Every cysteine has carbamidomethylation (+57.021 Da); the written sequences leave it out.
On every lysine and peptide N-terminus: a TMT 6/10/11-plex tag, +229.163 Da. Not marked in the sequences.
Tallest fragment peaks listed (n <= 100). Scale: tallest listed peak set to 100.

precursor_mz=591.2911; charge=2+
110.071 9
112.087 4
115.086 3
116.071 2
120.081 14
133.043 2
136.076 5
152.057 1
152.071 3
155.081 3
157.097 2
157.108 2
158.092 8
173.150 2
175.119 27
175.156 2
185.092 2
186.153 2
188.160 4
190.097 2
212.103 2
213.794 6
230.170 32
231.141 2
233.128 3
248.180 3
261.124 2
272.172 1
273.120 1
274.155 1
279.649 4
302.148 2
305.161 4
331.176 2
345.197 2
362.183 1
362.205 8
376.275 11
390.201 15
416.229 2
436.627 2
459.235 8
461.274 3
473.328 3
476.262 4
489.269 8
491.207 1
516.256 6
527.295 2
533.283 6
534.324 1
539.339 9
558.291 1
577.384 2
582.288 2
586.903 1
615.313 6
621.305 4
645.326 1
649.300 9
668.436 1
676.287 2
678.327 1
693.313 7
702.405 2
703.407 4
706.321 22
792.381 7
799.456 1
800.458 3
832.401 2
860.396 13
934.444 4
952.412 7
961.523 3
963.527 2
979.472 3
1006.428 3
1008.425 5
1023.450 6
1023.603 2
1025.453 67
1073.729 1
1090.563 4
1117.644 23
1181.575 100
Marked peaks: 175.119 (y(1)+); 476.262 (y(4)+); 533.283 (y(5)+); 693.313 (y(6)+); 792.381 (y(7)+); 390.201 (b(1)+); 489.269 (b(2)+); 649.300 (b(3)+); 706.321 (b(4)+); 860.396 (b(6)+); 157.108 (y(1)-H2O+); 158.092 (y(1)-NH3+); 305.161 (y(2)-NH3+); 362.183 (y(3)-NH3+); 459.235 (y(4)-NH3+); 516.256 (y(5)-NH3+); 676.287 (y(6)-NH3+); 362.205 (a(1)+); 461.274 (a(2)+); 621.305 (a(3)+); 678.327 (a(4)+); 832.401 (a(6)+); 582.288 (precursor-H2O++); 1181.575 (precursor+); 212.103 (GPG internal); 302.148 (PGF internal); 112.087 (immonium R-NH3); 120.081 (immonium F); 133.043 (immonium C(cam)); 230.170 (intact tag)
Best hit: CVCGPGFR
How sure: confident, 99%
Precursor mass error: -0.7 ppm
Cleavages seen: 6 of 7
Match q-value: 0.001
Protein match: Latent-transforming growth factor beta-binding protein 4 (LTBP4, Q8N2S1)
Location: 612-619
Protein's organism: Homo sapiens

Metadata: Organism(s): Homo sapiens. Sample details: material: esophageal biopsy; multiplexed: Barrett's esophagus, paired adjacent normal and non-Barrett's control biopsies. Digested with trypsin. MS used: Q Exactive HF-X. Note that fragments of known charge are reported as if singly charged.